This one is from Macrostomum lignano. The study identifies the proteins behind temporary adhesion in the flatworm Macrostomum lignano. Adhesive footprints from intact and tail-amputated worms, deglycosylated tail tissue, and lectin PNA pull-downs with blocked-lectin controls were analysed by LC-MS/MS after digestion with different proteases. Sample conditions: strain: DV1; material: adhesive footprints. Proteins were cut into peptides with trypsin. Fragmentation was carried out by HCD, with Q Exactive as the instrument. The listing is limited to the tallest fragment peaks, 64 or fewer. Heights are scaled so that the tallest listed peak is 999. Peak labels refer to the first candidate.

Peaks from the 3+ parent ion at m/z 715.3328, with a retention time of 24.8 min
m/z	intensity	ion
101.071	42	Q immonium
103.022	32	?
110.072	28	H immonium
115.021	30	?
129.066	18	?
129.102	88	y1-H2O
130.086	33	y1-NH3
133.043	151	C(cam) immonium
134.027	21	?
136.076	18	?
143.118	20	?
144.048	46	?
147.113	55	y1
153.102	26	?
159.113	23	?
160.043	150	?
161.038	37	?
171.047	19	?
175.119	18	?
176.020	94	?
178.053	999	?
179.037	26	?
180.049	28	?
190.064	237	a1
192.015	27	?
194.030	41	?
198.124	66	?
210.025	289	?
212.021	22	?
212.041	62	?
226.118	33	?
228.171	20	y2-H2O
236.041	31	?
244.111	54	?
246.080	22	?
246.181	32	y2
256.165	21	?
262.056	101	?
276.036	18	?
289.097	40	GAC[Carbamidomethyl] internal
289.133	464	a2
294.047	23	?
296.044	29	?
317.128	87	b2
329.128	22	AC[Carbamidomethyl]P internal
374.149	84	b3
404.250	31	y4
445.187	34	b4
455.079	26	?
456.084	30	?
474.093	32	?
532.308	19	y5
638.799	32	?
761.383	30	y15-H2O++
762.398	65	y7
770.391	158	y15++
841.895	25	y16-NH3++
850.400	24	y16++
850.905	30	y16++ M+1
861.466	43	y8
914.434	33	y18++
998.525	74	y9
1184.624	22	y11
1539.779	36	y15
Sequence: [Carbamidomethyl]-C[Carbamidomethyl]VGAC[Carbamidomethyl]PGSNSVHVTEQGTVK
Confidence in the match: more likely than not
Neutral mass: 2142.977 Da